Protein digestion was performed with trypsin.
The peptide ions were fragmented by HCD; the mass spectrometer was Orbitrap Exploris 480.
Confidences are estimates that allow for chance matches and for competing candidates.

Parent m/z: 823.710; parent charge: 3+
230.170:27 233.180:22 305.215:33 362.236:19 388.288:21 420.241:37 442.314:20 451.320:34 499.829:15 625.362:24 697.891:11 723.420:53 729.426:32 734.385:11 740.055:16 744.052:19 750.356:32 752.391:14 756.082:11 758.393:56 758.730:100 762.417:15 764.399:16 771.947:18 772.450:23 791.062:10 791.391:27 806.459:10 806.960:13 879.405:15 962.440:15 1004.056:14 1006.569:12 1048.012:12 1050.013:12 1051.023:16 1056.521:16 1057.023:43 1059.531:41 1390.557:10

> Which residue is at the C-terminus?
Lysine, written K.

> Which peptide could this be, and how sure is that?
{"[TMTpro]-DQSDET[Phospho]S[Phospho]EDDK[TMTpro]K[TMTpro]": 0.98}

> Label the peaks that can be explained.
whole tag at 305.22; b_1 at 420.24; y_2^2+ at 442.31; y_1 at 451.32; y_3^2+ at 499.83; b_4 at 750.36; precursor-H3PO4^3+ at 791.06; precursor-H3PO4^3+ isotope at 791.39; b_5 at 879.41; b_6-H3PO4 at 962.44

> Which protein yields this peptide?
Transcriptional regulator ATRX (ATRX, P46100), residues 972 to 983.

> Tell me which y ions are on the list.
y1, y2 and y3.

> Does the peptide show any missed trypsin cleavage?
Missed cleavage count: 1; located after K11.